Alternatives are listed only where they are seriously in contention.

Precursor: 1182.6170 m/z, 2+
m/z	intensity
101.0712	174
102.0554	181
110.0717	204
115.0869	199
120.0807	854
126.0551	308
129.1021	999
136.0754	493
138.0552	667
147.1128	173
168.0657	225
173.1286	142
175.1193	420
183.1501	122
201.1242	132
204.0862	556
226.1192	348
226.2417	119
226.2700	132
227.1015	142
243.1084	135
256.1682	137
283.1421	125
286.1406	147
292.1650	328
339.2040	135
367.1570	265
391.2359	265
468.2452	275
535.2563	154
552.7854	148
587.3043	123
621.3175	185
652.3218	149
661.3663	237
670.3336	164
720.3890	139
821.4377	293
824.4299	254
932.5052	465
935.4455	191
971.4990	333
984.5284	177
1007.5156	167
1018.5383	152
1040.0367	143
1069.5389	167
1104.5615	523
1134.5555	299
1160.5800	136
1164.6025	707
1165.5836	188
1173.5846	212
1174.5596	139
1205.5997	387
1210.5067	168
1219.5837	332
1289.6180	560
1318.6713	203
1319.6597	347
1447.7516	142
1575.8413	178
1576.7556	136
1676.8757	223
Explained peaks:
- 175.1193: y1+
- 286.1406: b3+
- 670.3336: b7-H2O+
- 1018.5383: y10+
- 1040.0367: y21++
- 1160.5800: b12+
- 1319.6597: y13+
- 1447.7516: y14+
- 1575.8413: y16+
- 1676.8757: y17+
Match: DAVTTTVTGAKDSVASTITGVVDR [strong]
Modifications: none | Error: +0.6 ppm | Explained intensity: 12% | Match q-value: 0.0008 | Measured neutral mass: 2363.219 Da | Order not fixed by the main ion series: D1-V3, T4-V7, G9-A10, S13-V14, A15-D23

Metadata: Enzyme: trypsin. MS/MS acquired on Orbitrap Exploris 480.